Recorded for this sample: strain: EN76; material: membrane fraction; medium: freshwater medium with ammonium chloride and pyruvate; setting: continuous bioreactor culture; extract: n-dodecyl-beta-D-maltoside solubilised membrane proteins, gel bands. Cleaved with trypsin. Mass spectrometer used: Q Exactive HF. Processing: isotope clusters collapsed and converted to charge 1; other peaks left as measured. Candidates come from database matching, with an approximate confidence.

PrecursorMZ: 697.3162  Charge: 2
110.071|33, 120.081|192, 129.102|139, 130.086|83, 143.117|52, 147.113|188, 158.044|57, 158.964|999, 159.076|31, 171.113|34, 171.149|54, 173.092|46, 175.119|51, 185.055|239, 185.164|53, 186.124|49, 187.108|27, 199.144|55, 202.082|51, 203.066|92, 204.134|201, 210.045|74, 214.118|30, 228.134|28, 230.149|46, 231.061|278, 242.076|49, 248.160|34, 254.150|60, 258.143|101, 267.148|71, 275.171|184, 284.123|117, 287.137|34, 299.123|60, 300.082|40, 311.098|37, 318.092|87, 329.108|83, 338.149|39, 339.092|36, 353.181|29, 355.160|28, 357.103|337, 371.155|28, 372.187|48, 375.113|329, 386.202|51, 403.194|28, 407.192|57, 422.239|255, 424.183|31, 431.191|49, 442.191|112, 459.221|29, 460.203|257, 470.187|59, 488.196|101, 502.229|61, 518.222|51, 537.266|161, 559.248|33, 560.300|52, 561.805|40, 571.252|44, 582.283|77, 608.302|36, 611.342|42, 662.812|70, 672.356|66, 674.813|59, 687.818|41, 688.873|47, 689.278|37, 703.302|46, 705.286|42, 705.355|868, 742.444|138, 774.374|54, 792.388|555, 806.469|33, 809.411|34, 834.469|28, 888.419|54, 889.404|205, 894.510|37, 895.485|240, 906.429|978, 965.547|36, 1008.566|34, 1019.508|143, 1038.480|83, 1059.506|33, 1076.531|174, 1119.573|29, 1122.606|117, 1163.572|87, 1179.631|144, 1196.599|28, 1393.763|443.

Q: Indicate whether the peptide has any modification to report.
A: Reportable modification: yes; deamidation on N1.

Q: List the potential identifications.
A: N(deam)DSGINSPADFAGK
ID confidence: 99%

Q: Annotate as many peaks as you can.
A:
mz,ion
120.081,F immonium
129.102,y1-H2O
130.086,y1-NH3
143.117,int(GI-CO)
147.113,y1
171.113,int(GI)
186.124,y2-H2O
187.108,y2-NH3
202.082,int(NS)
203.066,a2
204.134,y2
228.134,int(IN)
231.061,b2
258.143,y3-NH3
275.171,y3
284.123,int(PAD)
300.082,b3-H2O
318.092,b3
353.181,y7^2+
357.103,b4-H2O
371.155,int(SPAD)
372.187,int(SGIN)
375.113,b4
422.239,y4
431.191,int(PADF)
460.203,a5
470.187,b5-H2O
488.196,b5
502.229,int(PADFA)
537.266,y5
559.248,int(PADFAG)
582.283,y12^2+
608.302,y6
689.278,b7
705.355,y7
774.374,y8-H2O
792.388,y8
888.419,y9-H2O
889.404,y9-NH3
906.429,y9
1019.508,y10
1059.506,y11-NH3
1076.531,y11
1163.572,y12

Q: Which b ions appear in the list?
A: b2, b3, b4, b5 and b7.